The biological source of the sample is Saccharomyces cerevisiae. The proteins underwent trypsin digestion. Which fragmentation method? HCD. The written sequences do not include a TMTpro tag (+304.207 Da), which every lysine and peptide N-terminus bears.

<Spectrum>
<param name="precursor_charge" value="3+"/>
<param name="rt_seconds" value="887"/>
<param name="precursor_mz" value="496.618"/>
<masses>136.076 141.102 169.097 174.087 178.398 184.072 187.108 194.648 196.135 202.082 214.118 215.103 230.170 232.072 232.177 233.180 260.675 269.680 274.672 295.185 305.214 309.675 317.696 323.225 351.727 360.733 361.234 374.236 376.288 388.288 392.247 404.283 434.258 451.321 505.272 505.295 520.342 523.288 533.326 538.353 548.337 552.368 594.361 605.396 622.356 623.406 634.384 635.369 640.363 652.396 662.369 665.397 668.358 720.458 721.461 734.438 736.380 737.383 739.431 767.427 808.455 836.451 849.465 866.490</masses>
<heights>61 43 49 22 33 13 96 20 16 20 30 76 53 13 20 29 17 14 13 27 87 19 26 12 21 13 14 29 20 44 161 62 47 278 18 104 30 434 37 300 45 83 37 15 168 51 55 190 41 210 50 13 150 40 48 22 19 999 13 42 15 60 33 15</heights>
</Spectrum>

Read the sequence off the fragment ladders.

From precursor m/z 496.618 and charge 3+, the neutral mass comes to 1486.832 Da.

y series from the C-terminal end, starting value H2O + H+ (19.018):
y1 451.321: +432.303 = K(+304.21)
y2 538.353: +87.032 = S
y3 652.396: +114.043 = N
y5 866.490: +214.094 = perhaps D + V (order unknown)
Beyond the last y ion, up to the whole peptide (MH+): 621.35 = a gap, not read here

Starting from a proton (1.007), the b series reads from the N-terminus:
b1 392.247: +391.240 = S with the terminal +304.21
b2 523.288: +131.041 = M
b3 622.356: +99.068 = V
b4 737.383: +115.027 = D
b5 836.451: +99.068 = V
From the end of the b ladder to the whole peptide (MH+, less water): 633.38 = a gap, not read here

SMVDVNSK, calculated mass 1486.831 Da, is the peptide that was matched.

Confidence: firm, 99%
Marked peaks:
y(1) 451.321
y(2) 538.353
y(2)++ 269.680
y(3) 652.396
y(5) 866.490
b(1) 392.247
b(2) 523.288
b(3) 622.356
b(4) 737.383
b(5) 836.451
y(2)-H2O 520.342
y(2)-H2O++ 260.675
y(3)-H2O 634.384
y(3)-NH3 635.369
y(3)-H2O++ 317.696
y(4)-NH3 734.438
y(5)-NH3 849.465
b(2)-H2O 505.272
a(3) 594.361
a(5) 808.455
internal-NS-CO 174.087
internal-NS-H2O 184.072
internal-VD-CO 187.108
internal-NS 202.082
internal-VN 214.118
internal-VD 215.103
intact tag 305.214